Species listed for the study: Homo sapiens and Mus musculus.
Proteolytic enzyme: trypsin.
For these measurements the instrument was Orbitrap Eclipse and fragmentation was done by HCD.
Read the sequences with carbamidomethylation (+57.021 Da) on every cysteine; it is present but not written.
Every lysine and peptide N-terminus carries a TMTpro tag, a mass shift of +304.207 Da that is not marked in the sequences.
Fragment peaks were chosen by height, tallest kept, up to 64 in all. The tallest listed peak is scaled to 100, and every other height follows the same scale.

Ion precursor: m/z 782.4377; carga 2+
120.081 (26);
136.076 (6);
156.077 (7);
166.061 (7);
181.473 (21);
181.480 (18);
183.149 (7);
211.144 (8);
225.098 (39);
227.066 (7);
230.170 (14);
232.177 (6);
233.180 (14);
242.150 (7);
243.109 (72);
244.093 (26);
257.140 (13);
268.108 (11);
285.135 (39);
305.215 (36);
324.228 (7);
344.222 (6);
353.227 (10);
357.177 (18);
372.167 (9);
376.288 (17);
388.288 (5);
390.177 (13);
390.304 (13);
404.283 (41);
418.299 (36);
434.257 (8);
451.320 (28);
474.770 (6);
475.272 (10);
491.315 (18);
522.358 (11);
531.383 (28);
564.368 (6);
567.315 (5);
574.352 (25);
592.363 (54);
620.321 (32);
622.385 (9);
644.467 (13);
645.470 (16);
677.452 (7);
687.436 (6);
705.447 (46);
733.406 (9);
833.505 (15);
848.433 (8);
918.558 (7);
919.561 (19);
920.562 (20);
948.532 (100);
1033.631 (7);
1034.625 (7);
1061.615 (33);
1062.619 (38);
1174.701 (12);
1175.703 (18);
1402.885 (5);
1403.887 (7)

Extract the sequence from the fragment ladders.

Precursor m/z 782.4377, charge 2+, neutral mass 1562.861 Da.

b series, N-terminal residue first, counted from a proton (1.007):
b1 404.283: +403.276 = V with the terminal +304.21
b2 491.315: +87.032 = S
b3 592.363: +101.048 = T
b4 705.447: +113.084 = L/I
b5 833.505: +128.058 = Q
b6 948.532: +115.027 = D
b7 1061.615: +113.083 = L/I
b8 1174.701: +113.086 = L/I
What remains between the final b ion and the whole peptide (MH+, less water)? 371.16 = a stretch that the mass alone does not identify

These steps get as far as VSTLQDLL[gap 371.16], leaving the gaps open. Mass does not tell L from I, so L stands for either.

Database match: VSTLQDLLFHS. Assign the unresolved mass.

371.16 Da is FHS, whose residues add up to 371.159.
Peptide mass: 1562.863 Da (calculated).

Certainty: 99%
Explained peaks: 120.081: Imm-F | 225.098: y2-H2O | 242.150: int. LQ | 243.109: y2 | 244.093: int. QD | 257.140: int. FH-CO | 285.135: int. FH | 305.215: whole tag | 357.177: int. LQD | 372.167: y3-H2O | 376.288: a1 | 390.177: y3 | 404.283: b1 | 491.315: b2 | 564.368: a3 | 574.352: b3-H2O | 592.363: b3 | 677.452: a4 | 687.436: b4-H2O | 705.447: b4 | 833.505: b5 | 948.532: b6 | 1061.615: b7 | 1062.619: b7 iso1 | 1174.701: b8